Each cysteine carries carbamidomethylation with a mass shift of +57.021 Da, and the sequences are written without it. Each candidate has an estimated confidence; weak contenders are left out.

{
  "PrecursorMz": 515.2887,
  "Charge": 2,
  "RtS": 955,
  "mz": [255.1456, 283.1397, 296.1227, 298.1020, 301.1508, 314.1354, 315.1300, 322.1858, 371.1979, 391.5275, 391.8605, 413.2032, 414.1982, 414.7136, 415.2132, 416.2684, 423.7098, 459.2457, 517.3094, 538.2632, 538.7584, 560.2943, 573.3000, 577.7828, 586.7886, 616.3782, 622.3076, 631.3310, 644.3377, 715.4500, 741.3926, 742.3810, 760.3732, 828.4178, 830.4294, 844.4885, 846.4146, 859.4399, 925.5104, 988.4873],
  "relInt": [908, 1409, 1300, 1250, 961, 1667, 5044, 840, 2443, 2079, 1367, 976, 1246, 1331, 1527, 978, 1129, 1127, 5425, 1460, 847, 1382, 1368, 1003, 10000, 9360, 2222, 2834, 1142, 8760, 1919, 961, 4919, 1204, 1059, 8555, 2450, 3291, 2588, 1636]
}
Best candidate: NAEVVTQIR
How sure: 99%
Molecular formula: C43H76N14O15
Monoisotopic mass: 1028.5615 Da
Precursor mass error: +1.3 ppm
Explained intensity: 39%
Backbone bonds with an ion: 4 of 8
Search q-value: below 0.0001
Source protein: Uncharacterized protein (MXAN_4430, Q1D422)
Residues whose order the peaks leave open: N1-A2, T6-R9
Explained peaks: 298.1020 [b3-NH3+], 315.1300 [b3+], 414.1982 [b4+], 517.3094 [y4+], 616.3782 [y5+], 715.4500 [y6+], 844.4885 [y7+]
Apparently also in the isolation window: AASAAPSEVEATHFR, 3+, precursor 515.25. Ions: 301.1508 [b4+], 322.1858 [y2+], 459.2457 [y3+], 560.2943 [y4+], 631.3310 [y5+], 760.3732 [y6+], 859.4399 [y7+], 988.4873 [y8+]

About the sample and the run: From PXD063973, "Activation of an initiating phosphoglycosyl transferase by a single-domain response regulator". Organism: Myxococcus xanthus DK 1622. Sample conditions: strain: DK1622 background; material: cells. Digestion enzyme: trypsin. Instrument and fragmentation method: Orbitrap Exploris 480, HCD.